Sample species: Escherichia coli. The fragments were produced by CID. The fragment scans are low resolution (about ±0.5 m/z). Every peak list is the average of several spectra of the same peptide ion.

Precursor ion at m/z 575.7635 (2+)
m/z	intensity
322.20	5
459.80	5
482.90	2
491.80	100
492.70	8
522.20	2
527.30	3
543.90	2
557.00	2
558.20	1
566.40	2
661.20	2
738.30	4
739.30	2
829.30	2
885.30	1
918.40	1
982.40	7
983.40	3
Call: PAPM(+15.99)SEAEFR
Chance of being right: 0.99
Share of listed intensity explained: 84%; Protein match: Transaldolase A (talA, P0A867); Organism: Escherichia coli; Residues the ladder does not order: P3-M4, S5-E6, A7-E8, F9-R10
Ion assignments:
  491.80 y8^2
  982.40 y8
  322.20 y2
  738.30 y6
  527.30 y9^2
  983.40 y8 13C
  482.90 y8-H2O^2
  522.20 y4
  829.30 b8
  739.30 y6 13C